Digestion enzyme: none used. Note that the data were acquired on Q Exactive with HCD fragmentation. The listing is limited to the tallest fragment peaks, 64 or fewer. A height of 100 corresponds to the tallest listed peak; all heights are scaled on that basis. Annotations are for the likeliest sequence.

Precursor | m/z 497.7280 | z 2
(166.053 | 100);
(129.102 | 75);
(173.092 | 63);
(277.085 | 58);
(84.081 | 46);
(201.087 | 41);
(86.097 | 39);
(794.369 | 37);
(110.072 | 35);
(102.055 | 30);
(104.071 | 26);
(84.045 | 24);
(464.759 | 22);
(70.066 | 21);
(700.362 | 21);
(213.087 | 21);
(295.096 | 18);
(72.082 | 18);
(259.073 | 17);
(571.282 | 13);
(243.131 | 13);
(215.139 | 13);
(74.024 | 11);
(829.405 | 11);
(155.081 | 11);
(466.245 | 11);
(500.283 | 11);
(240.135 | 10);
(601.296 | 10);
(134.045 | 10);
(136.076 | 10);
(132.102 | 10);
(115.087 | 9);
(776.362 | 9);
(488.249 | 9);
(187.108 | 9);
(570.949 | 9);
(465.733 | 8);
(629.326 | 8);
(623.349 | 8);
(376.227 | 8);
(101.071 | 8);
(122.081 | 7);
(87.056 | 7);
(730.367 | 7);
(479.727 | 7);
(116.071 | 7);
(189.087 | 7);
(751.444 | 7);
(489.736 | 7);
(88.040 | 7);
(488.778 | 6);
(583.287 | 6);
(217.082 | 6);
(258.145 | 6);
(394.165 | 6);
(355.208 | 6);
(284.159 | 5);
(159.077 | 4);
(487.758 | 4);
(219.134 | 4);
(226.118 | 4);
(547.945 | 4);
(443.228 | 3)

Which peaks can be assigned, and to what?
72.082: V immonium
84.045: E-H2O immonium
84.081: K-NH3 immonium
87.056: N immonium
102.055: E immonium
166.053: y1
173.092: a2
201.087: b2
240.135: internal SAV-H2O
258.145: internal SAV
277.085: y2-H2O
295.096: y2
394.165: y3
443.228: b4
465.733: precursor-CH4SO^2
583.287: b6-H2O
601.296: b6
700.362: b7
776.362: y7-H2O
794.369: y7
829.405: b8

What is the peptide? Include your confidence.
AENKSAVEM(+15.99)
P(correct): 99%

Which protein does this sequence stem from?
Tafazzin (TAFAZZIN, Q16635), residues 224 to 232.

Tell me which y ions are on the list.
y1, y2, y3 and y7.

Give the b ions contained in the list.
b2, b4, b6, b7 and b8.